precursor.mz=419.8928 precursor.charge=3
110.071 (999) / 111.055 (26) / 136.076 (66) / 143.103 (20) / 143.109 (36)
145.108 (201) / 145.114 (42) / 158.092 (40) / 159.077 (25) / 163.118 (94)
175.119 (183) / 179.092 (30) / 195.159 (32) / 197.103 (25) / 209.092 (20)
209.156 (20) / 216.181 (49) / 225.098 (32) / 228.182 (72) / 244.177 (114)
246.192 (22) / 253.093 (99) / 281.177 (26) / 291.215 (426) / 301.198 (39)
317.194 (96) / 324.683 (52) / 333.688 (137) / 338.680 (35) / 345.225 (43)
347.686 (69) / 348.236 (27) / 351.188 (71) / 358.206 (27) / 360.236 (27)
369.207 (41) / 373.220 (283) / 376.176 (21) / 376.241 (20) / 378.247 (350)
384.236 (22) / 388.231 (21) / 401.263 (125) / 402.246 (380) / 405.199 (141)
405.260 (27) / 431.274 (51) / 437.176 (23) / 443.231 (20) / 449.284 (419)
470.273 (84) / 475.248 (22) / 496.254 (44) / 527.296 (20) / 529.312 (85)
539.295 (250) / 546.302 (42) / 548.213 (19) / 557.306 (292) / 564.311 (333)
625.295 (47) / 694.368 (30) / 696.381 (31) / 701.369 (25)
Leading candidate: (itraq4)-VEPSHDASK(itraq4)
Certainty: very strong
Modified residues: an iTRAQ 4-plex tag on the N-terminus and an iTRAQ 4-plex tag on K9
Molecular formula: C48[13C]6H88N14[15N]2O18
Precursor mass error: -3.1 ppm
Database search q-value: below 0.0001
Organism: Mus musculus
Observed mass: 1256.657 Da
Residues whose order the peaks leave open: none
Assignments: 110.071 immonium H, 145.108 whole tag, 159.077 internal AS, 197.103 internal SH-CO, 216.181 a1, 225.098 internal SH, 244.177 b1, 253.093 internal HD, 291.215 y1, 338.680 b5-H2O++, 345.225 a2, 347.686 b5++, 351.188 y5++, 360.236 y2-H2O, 373.220 b2, 378.247 y2, 405.199 b6++, 431.274 y3-H2O, 437.176 internal PSHD, 443.231 y7++, 449.284 y3, 470.273 b3, 529.312 a4, 539.295 b4-H2O, 546.302 y4-H2O, 557.306 b4, 564.311 y4, 694.368 b5, 701.369 y5

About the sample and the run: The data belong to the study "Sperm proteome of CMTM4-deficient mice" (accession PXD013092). Species sampled: Mus musculus. Digestion: trypsin. MS used: Q Exactive.